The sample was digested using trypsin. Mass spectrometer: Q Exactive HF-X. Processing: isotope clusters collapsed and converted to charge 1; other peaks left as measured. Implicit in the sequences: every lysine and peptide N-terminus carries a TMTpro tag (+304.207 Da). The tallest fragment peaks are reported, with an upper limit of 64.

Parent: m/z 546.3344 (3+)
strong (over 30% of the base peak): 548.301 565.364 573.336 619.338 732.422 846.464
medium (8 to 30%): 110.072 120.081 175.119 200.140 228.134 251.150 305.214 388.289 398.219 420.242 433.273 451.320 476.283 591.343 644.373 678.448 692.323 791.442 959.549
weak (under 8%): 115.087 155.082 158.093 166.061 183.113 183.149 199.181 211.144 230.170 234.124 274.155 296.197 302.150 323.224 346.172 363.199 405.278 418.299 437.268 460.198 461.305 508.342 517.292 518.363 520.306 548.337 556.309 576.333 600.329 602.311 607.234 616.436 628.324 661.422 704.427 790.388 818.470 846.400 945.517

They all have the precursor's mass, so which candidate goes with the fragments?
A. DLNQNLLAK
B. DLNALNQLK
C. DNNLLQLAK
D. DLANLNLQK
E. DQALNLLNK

E: DQALNLLNK.

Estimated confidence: very strong
Fragment ions:
ion	m/z
b3	619.338
y2	565.364
b5	846.464
b2	548.301
b4	732.422
y1	451.320
y3	678.448
b6	959.549
b1	420.242
internal LN	228.134
cleaved tag	305.214
a3	591.343
internal LN-CO	200.140
y2-NH3	548.337
a5	818.470
a4	704.427
a2	520.306
b3-NH3	602.311
y3-NH3	661.422